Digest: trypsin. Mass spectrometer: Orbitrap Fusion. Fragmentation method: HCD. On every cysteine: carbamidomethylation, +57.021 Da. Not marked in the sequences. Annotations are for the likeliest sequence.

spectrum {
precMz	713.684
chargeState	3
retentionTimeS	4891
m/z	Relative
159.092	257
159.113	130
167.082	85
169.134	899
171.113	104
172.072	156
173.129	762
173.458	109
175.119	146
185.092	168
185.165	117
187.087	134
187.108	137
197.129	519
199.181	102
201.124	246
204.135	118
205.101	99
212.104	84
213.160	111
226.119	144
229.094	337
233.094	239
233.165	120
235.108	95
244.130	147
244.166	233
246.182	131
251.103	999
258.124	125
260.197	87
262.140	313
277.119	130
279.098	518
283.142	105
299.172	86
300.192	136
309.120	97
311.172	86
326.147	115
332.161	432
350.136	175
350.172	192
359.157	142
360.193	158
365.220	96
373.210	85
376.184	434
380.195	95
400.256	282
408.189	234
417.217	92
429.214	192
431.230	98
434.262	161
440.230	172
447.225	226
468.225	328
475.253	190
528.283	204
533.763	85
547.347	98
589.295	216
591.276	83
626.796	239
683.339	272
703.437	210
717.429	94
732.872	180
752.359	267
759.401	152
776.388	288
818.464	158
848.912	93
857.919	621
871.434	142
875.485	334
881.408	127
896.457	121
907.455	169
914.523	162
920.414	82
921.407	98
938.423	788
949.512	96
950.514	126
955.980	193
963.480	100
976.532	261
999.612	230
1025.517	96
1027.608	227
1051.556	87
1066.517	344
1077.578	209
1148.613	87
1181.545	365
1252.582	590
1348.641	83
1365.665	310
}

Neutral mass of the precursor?
Multiplying (m/z − 1.00728) by 3 gives a neutral mass of 2138.030 Da.

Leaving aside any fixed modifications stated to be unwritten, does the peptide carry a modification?
No modifications to list.

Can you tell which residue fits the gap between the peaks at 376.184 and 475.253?
The residue mass of valine (V) is 99.068, which matches the gap of 99.069.

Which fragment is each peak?
* 262.140 = y2
* 376.184 = y3
* 475.253 = y4
* 589.295 = y5
* 752.359 = y6
* 881.408 = y7
* 938.423 = y8
* 1066.517 = y9
* 533.763 = y9 2+
* 1181.545 = y10
* 591.276 = y10 2+
* 1252.582 = y11
* 626.796 = y11 2+
* 1365.665 = y12
* 683.339 = y12 2+
* 732.872 = y13 2+
* 776.388 = y14 2+
* 857.919 = y15 2+
* 907.455 = y16 2+
* 955.980 = y17 2+
* 229.094 = b3
* 326.147 = b4
* 244.130 = y2-H2O
* 359.157 = y3-NH3
* 920.414 = y8-H2O
* 1348.641 = y12-NH3
* 848.912 = y15-H2O 2+
* 309.120 = b4-NH3
* 408.189 = b5-NH3
* 300.192 = internal-SVL
* 311.172 = internal-NPV
* 332.161 = internal-VYS-H2O
* 350.136 = internal-GEY
* 350.172 = internal-VYS
* 360.193 = internal-PVY
* 447.225 = internal-PVYS

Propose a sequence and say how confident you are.
GGNPVYSVLADKGEYNVNDK (near certain, 99%)

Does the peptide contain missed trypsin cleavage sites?
Total missed: 1 (after K12).

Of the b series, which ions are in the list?
b3 and b4.

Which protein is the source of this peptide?
Organic solvent tolerance-like N-terminal domain-containing protein (HMPREF0397_0632, D5RBP7), residues 303 to 322.